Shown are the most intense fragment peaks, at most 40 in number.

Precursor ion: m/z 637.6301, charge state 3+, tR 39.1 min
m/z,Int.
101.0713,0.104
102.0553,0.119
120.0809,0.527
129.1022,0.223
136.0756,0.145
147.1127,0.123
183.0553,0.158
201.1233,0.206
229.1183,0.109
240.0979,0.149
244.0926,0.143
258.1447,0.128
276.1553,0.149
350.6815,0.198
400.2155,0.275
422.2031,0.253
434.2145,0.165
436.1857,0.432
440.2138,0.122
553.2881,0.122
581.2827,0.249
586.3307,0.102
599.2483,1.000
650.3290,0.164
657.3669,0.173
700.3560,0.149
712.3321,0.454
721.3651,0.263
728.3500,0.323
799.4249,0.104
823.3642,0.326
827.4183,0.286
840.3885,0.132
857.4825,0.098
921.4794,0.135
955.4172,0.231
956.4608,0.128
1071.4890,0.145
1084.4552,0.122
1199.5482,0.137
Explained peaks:
  101.0713 imm(Q)
  102.0553 imm(E)
  120.0809 imm(F)
  129.1022 y1-H2O
  136.0756 imm(Y)
  147.1127 y1
  201.1233 internal VE-CO
  229.1183 internal VE
  244.0926 internal DQ
  258.1447 y2-H2O
  276.1553 y2
  434.2145 b4
  436.1857 y3
  553.2881 a5
  581.2827 b5
  599.2483 y4
  700.3560 a6
  712.3321 y5
  728.3500 b6
  799.4249 a7
  823.3642 y6-NH3
  827.4183 b7
  840.3885 y6
  955.4172 y7
  956.4608 b8
  1071.4890 b9
  1084.4552 y8
  1199.5482 b10
Putative peptide: [Gln->pyro-Glu]-QKGHFFVEDQIYC[Carbamidomethyl]EK - 99%
Share of listed intensity explained: 76% | Bond coverage: 11 of 14 | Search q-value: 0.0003 | Protein: PDZ and LIM domain protein 1 (PDLIM1, O00151) | Protein positions: 295-309 | Order not shown by the fragments: Q1-H4

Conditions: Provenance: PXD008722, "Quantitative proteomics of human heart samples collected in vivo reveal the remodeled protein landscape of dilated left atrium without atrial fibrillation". The sample was sourced from Homo sapiens. Recorded for this sample: material: right atrium biopsy; clinical group: mitral valve regurgitation; fraction: 10. The digest was prepared with trypsin. Instrument = Q Exactive; fragmentation = HCD.